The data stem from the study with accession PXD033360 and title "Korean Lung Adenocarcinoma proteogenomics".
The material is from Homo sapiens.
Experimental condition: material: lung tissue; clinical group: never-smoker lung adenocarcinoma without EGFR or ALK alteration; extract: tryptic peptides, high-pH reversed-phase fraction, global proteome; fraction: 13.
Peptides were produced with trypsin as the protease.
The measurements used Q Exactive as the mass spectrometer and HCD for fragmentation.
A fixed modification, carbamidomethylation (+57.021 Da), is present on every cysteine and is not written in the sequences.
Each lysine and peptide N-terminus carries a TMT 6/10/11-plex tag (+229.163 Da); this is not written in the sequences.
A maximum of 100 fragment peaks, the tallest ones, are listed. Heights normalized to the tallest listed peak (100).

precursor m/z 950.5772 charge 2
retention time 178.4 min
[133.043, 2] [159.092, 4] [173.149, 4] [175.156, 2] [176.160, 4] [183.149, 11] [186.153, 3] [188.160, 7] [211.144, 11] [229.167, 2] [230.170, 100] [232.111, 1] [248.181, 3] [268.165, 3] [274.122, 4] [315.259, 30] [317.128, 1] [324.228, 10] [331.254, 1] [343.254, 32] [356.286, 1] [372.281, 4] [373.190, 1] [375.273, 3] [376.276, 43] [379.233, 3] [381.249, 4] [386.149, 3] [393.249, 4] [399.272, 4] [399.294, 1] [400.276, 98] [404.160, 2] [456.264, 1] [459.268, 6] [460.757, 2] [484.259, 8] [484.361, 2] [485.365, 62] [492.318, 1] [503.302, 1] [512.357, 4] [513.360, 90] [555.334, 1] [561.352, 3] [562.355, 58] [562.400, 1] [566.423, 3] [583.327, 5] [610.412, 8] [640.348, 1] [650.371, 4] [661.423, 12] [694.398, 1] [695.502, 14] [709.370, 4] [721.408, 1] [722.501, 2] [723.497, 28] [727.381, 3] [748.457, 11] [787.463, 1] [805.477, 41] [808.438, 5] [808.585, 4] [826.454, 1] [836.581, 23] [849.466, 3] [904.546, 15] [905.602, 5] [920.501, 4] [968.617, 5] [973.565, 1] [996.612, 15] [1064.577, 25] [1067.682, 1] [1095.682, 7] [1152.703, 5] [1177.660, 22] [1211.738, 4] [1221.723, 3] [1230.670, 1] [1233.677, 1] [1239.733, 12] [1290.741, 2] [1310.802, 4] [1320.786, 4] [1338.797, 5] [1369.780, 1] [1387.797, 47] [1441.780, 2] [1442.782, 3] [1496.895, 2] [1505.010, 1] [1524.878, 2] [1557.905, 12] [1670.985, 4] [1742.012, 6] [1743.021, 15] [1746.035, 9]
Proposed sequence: IGLPILCVGSVWK [99%]
Theoretical neutral mass: 1899.1422 Da; Precursor mass error: -1.2 ppm; Matched intensity: 86%; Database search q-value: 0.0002; Source protein: N-acetyl-D-glucosamine kinase (NAGK, Q9UJ70); Residues: 262-274; Organism: Homo sapiens; Neutral mass: 1899.140 Da
What each peak is: [(376.276, "y1"), (562.355, "y2"), (661.423, "y3"), (748.457, "y4"), (805.477, "y5"), (904.546, "y6"), (1064.577, "y7"), (1177.660, "y8"), (1290.741, "y9"), (1387.797, "y10"), (694.398, "y10++"), (1557.905, "y12"), (343.254, "b1"), (400.276, "b2"), (513.360, "b3"), (610.412, "b4"), (723.497, "b5"), (836.581, "b6"), (996.612, "b7"), (1095.682, "b8"), (1152.703, "b9"), (1239.733, "b10"), (1338.797, "b11"), (1524.878, "b12"), (787.463, "y5-H2O"), (1369.780, "y10-H2O"), (1221.723, "b10-H2O"), (1320.786, "b11-H2O"), (315.259, "a1"), (372.281, "a2"), (485.365, "a3"), (695.502, "a5"), (808.585, "a6"), (968.617, "a7"), (1067.682, "a8"), (1211.738, "a10"), (1310.802, "a11"), (1496.895, "a12"), (183.149, "internal-LP-CO"), (211.144, "internal-LP"), (268.165, "internal-GLP"), (274.122, "internal-LC"), (317.128, "internal-CVG"), (324.228, "internal-LPI"), (373.190, "internal-LCV"), (381.249, "internal-GLPI"), (404.160, "internal-CVGS"), (484.259, "internal-PILC"), (583.327, "internal-PILCV"), (640.348, "internal-PILCVG"), (133.043, "immonium C(cam)"), (159.092, "immonium W"), (230.170, "tag ion")]